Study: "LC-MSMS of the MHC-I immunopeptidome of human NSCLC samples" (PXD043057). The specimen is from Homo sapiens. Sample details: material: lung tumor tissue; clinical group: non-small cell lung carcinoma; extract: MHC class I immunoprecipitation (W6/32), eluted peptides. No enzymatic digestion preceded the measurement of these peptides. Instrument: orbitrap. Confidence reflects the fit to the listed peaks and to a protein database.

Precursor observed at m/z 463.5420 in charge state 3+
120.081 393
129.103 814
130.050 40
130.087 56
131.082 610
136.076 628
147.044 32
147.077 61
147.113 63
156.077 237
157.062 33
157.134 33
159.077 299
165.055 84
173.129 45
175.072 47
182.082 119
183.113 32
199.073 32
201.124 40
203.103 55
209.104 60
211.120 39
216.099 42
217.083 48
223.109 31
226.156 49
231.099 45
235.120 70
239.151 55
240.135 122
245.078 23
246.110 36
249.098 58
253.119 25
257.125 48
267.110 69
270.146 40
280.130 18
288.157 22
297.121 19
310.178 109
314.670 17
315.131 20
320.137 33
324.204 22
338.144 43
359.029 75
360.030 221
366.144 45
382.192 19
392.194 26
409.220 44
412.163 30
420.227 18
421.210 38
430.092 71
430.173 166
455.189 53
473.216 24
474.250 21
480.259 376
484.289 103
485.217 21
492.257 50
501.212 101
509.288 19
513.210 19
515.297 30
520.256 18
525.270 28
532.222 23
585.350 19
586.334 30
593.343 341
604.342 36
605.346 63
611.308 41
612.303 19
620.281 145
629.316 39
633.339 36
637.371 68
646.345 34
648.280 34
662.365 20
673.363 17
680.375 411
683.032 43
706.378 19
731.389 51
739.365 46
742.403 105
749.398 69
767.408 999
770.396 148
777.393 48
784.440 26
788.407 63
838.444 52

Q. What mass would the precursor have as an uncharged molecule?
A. Applying (m/z − 1.00728) × 3 yields 1387.604 Da.

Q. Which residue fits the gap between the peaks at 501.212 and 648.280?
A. Peak-to-peak difference 147.068; matches phenylalanine (F), residue mass 147.068.

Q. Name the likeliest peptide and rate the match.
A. YEHAFESSQKY
Certainty: high, 99%

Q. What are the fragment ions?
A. 120.081 immonium F | 136.076 immonium Y | 147.077 y(2)-17^2+ | 182.082 y(1) | 310.178 y(2) | 412.163 b(3)-18 | 420.227 y(3)-18 | 421.210 y(3)-17 | 430.173 b(3) | 473.216 a(4) | 501.212 b(4) | 525.270 y(4) | 612.303 y(5) | 620.281 a(5) | 648.280 b(5)

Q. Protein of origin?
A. Protein yippee-like 2 (YPEL2, Q96QA6), residues 90 to 100; number of other genes with the same peptide: 1.